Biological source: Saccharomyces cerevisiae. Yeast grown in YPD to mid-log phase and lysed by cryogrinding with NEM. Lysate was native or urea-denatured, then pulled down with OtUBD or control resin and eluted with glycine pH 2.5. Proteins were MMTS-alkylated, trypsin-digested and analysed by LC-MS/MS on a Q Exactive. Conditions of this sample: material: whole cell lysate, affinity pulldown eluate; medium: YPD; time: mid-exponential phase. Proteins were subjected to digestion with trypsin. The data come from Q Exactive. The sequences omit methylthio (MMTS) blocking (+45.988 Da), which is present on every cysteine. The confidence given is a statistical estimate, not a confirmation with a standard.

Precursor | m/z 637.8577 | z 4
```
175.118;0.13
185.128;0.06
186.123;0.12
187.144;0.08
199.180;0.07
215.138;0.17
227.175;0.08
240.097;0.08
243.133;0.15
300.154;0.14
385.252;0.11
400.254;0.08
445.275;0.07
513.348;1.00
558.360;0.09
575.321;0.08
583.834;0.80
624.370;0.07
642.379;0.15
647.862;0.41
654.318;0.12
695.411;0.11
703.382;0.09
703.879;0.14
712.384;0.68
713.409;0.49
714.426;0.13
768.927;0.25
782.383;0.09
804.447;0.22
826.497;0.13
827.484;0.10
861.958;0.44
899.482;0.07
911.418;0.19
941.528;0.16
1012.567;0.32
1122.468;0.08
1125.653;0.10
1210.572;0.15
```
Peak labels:
- y10^2+, 583.83
- y12^2+, 712.38
- b7, 713.41
- b16^2+, 861.96
- y11^2+, 647.86
- b10, 1012.57
- y13^2+, 768.93
- y14^2+, 804.45
- internal-TL, 215.14
- b9, 941.53
- internal-LE, 243.13
- b6, 642.38
- internal-AID, 300.15
- y12-NH3^2+, 703.88
- y1, 175.12
- b8, 826.50
- b2, 186.12
- internal-PSRPTD, 654.32
- y3, 385.25
- b7-H2O, 695.41
- b11, 1125.65
- y12-H2O^2+, 703.38
- internal-TL-CO, 187.14
- internal-LL, 227.18
- y10-NH3^2+, 575.32
- b4, 400.25
- b6-H2O, 624.37
- internal-LL-CO, 199.18
- internal-AI, 185.13
Best match: GKTLLEAIDAIEQPSRPTDKPLR
Certainty: 99%
Next best: none found
PTMs: none
Formula: C111H190N32O36
Theoretical neutral mass: 2547.4021 Da
Error: -0.1 ppm
Explained intensity: 74%
Cleavages seen: 13 of 22
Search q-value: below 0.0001
Measured neutral mass: 2547.402 Da